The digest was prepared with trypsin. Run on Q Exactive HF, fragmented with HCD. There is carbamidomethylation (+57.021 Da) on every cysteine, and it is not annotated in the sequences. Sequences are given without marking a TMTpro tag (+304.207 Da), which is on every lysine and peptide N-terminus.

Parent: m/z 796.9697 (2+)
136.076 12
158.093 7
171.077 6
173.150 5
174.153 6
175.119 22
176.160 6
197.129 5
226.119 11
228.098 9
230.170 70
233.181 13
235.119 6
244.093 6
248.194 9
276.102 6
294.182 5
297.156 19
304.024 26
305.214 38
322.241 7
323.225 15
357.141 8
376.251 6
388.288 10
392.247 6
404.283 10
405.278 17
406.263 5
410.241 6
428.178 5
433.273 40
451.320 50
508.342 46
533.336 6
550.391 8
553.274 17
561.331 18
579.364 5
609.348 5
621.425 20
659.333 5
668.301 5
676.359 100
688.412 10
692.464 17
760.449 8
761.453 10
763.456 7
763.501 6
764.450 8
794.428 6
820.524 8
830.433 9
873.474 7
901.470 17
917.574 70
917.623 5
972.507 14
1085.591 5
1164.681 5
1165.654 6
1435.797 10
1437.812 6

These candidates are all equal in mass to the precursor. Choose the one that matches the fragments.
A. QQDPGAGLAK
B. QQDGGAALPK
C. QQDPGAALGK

Option C. b and y ion matches: 10 for A, 5 for B and 14 for C.

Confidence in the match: 0.99
Explained peaks: y1 (451.32), y2 (508.34), y3 (621.43), y4 (692.46), y5 (763.50), y6 (820.52), y7 (917.57), b1 (433.27), b2 (561.33), b3 (676.36), b5 (830.43), b6 (901.47), b7 (972.51), b8 (1085.59), b3-NH3 (659.33), a1 (405.28), a2 (533.34), a6 (873.47), int PGA (226.12), int QD (244.09), int PGAA (297.16), int PGAAL (410.24), tag ion (305.21)